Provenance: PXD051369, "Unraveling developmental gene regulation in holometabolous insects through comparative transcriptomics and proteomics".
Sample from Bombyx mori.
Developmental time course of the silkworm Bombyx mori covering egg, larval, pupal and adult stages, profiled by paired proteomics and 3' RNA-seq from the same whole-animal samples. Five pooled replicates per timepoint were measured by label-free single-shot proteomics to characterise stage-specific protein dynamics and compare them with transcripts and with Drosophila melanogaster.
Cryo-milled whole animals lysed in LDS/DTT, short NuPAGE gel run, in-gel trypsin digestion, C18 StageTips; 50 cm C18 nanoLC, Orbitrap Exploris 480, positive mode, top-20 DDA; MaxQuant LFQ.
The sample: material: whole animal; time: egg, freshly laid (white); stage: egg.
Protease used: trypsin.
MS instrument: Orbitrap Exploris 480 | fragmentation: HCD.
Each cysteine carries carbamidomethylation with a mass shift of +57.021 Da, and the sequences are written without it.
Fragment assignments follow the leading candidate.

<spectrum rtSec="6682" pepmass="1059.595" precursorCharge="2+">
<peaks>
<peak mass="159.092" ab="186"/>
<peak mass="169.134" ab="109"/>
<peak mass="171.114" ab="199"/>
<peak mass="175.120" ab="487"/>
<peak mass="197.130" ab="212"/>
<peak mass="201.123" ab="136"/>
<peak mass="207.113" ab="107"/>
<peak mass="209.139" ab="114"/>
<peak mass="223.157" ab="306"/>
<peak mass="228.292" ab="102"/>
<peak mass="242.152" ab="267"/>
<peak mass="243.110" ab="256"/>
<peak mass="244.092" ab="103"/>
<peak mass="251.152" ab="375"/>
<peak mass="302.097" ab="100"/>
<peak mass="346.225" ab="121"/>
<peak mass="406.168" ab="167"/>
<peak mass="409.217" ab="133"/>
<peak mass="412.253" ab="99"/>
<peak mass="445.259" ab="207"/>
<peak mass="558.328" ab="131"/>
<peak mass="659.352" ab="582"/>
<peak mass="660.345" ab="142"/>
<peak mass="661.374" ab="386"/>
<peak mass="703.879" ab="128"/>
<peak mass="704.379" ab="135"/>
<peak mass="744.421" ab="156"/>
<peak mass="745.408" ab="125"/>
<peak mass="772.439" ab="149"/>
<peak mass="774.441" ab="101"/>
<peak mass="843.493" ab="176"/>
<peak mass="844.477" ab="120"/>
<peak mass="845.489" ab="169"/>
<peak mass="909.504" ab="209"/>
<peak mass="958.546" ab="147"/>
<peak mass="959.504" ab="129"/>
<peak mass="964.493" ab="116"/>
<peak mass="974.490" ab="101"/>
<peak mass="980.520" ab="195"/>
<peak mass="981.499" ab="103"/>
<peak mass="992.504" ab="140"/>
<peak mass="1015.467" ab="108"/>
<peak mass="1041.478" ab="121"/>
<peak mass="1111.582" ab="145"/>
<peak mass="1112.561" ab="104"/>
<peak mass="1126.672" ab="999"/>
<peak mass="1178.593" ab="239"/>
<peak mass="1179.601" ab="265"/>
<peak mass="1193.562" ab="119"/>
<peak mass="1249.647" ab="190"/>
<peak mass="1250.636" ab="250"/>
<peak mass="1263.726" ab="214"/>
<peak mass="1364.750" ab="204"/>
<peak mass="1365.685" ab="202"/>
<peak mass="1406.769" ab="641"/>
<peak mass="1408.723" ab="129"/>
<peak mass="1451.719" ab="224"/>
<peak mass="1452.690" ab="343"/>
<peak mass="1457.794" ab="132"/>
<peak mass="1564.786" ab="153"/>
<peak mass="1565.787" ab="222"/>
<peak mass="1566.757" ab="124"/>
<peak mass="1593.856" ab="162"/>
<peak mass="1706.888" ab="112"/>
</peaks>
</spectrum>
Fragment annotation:
- y1, 175.120
- y5, 661.374
- y6, 774.441
- y7, 845.489
- y10, 1126.672
- y11, 1263.726
- y12, 1364.750
- y14, 1593.856
- b2, 171.114
- b4, 412.253
- b9, 992.504
- b14, 1457.794
- b9-H2O, 974.490
Candidate: VAIQLNDTHPALAIPEFLR
Probability correct: 0.99
Could also be: none
Modified residues: none | Molecular formula: C97H156N26O27 | Monoisotopic mass: 2117.1633 Da | Cleavages seen: 10 of 18 | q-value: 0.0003 | Taxon: Bombyx mori | Measured neutral mass: 2117.175 Da